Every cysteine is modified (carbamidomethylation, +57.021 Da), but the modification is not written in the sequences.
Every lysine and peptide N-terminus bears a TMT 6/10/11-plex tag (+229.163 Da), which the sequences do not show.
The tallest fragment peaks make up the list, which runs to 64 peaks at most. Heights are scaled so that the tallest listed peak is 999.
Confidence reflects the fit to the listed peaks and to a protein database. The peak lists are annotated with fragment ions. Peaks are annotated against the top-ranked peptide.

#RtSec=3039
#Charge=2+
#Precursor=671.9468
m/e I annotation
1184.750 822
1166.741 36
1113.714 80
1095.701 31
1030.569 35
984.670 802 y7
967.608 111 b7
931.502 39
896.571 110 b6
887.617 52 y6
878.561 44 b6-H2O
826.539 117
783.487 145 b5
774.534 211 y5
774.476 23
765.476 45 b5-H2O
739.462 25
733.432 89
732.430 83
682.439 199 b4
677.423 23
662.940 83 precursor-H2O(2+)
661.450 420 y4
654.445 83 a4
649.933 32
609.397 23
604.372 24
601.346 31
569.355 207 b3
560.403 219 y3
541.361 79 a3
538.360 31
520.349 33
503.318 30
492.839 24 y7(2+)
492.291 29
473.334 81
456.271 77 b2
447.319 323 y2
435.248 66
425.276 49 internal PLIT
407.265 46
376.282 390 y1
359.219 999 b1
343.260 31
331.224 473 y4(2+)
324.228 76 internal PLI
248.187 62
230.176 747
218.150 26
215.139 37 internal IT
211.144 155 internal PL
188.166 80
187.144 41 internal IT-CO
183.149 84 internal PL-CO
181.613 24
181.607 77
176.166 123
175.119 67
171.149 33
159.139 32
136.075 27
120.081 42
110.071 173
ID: EPLITLAK
Posterior probability: 0.99
Not ruled out: none close
Mods: only the fixed ones
Formula: C57[13C]8H113N11[15N]2O16
Theoretical neutral mass: 1341.8637 Da
Error: +11.4 ppm
Explained intensity: 62%
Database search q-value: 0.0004
Source protein: Large ribosomal subunit protein bL17 (rplQ, P0AG46)
Protein positions: 49-56
Organism: Escherichia coli
Observed mass: 1341.879 Da
Order taken from the database: none

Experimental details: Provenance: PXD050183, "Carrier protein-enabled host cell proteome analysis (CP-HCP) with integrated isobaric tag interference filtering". The sample comes from Escherichia coli. Sample details: strain: DH5-alpha; material: cell lysate digest; medium: LB broth. The protein sample was treated with trypsin for digestion. Instrument: Orbitrap Fusion, HCD.